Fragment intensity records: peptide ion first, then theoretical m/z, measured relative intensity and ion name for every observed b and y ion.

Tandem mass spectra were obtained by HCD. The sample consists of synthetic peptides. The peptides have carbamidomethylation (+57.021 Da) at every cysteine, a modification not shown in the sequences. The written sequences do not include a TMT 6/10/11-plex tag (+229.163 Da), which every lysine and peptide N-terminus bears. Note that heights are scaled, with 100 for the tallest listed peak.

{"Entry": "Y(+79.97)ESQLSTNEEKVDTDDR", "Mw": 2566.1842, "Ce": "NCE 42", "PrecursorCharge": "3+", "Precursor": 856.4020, "productMz": [175.119, 290.146, 405.173, 473.200, 506.221, 539.291, 602.242, 603.812, 621.247, 689.274, 720.316, 817.333, 875.936, 924.445, 930.417, 983.482, 1031.493, 1139.530, 1449.702], "h": [67, 100, 4, 19, 35, 3, 17, 3, 8, 10, 6, 25, 2, 3, 9, 2, 2, 2, 2], "annotation": ["y1", "y2", "y3", "b1", "y4", "y7^2+", "b2", "y8^2+", "y5", "b3", "y6", "b4", "y13^2+", "b11^2+", "b5", "y15^2+", "b13^2+", "b15^2+", "y10"]}

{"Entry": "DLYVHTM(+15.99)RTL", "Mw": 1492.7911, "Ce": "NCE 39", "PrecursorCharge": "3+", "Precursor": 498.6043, "productMz": [132.102, 233.150, 345.197, 387.700, 389.251, 429.240, 458.281, 479.763, 536.286, 621.345, 637.334, 720.413, 774.393], "h": [3, 4, 52, 4, 6, 9, 100, 3, 3, 93, 9, 33, 3], "annotation": ["y1", "y2", "b1", "y6^2+", "y3", "b5^2+", "b2", "b6^2+", "y4", "b3", "y5", "b4", "y6"]}

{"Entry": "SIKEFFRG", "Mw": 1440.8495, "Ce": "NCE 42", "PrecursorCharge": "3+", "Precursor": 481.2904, "productMz": [232.140, 317.202, 379.209, 394.276, 430.286, 458.797, 506.793, 526.277, 532.331, 563.335, 605.865, 655.320, 1012.578], "h": [10, 26, 10, 41, 16, 100, 10, 28, 39, 9, 12, 10, 2], "annotation": ["y2", "b1", "y3", "b3^2+", "b2", "b4^2+", "y6^2+", "y4", "b5^2+", "y7^2+", "b6^2+", "y5", "y6"]}

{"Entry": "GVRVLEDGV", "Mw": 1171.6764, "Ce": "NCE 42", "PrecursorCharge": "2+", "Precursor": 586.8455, "productMz": [118.086, 175.108, 287.192, 290.135, 321.218, 377.760, 386.260, 442.282, 499.795, 528.306, 542.361, 641.430, 754.514, 787.431, 883.556], "h": [15, 19, 9, 4, 7, 7, 19, 32, 100, 10, 3, 2, 3, 4, 3], "annotation": ["y1", "y2", "b1", "y3", "b4^2+", "b5^2+", "b2", "b6^2+", "b7^2+", "b8^2+", "b3", "b4", "b5", "y7", "b6"]}

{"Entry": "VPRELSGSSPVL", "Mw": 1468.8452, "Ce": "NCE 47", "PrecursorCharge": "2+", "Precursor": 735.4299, "productMz": [132.102, 231.170, 328.223, 329.239, 426.291, 456.279, 484.790, 528.306, 571.822, 582.393, 620.348, 711.435, 968.573, 1055.605, 1141.621, 1142.637], "h": [5, 26, 10, 100, 3, 3, 6, 10, 4, 4, 2, 3, 3, 3, 3, 4], "annotation": ["y1", "y2", "y3", "b1", "b2", "b6^2+", "b7^2+", "b8^2+", "b9^2+", "b3", "b10^2+", "b4", "b7", "b8", "y11", "b9"]}

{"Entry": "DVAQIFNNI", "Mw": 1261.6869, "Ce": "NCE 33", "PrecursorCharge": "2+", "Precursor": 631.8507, "productMz": [246.145, 345.197, 360.188, 444.266, 515.303, 643.361, 756.445, 903.514, 1017.557], "h": [13, 4, 4, 9, 22, 100, 82, 25, 11], "annotation": ["y2", "b1", "y3", "b2", "b3", "b4", "b5", "b6", "b7"]}

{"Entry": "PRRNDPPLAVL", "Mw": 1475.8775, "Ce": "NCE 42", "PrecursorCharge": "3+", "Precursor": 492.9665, "productMz": [132.102, 231.170, 320.216, 327.223, 377.238, 434.751, 531.804, 588.346, 609.397, 623.865, 639.425, 868.495], "h": [12, 4, 6, 6, 6, 100, 3, 6, 3, 4, 2, 12], "annotation": ["y1", "y2", "b3^2+", "b1", "b4^2+", "b5^2+", "b7^2+", "b8^2+", "y6", "b9^2+", "b3", "b5"]}

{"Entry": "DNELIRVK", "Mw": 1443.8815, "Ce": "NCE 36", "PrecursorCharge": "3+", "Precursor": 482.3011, "productMz": [316.226, 345.197, 372.768, 376.276, 429.310, 459.240, 475.344, 485.780, 493.832, 535.314, 550.853, 588.283, 631.445, 701.367, 744.529, 814.451], "h": [5, 24, 6, 54, 47, 22, 58, 30, 6, 4, 64, 100, 2, 64, 1, 13], "annotation": ["y3^2+", "b1", "y4^2+", "y1", "y5^2+", "b2", "y2", "b6^2+", "y6^2+", "b7^2+", "y7^2+", "b3", "y3", "b4", "y4", "b5"]}

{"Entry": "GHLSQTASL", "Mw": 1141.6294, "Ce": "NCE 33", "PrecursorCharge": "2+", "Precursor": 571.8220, "productMz": [110.071, 132.102, 219.134, 312.687, 376.716, 424.251, 427.240, 462.759, 506.275, 537.335, 624.367, 752.425, 853.473, 924.510], "h": [5, 12, 39, 22, 85, 34, 100, 46, 44, 41, 46, 20, 10, 15], "annotation": ["H immonium", "y1", "y2", "b4^2+", "b5^2+", "b2", "b6^2+", "b7^2+", "b8^2+", "b3", "b4", "b5", "b6", "b7"]}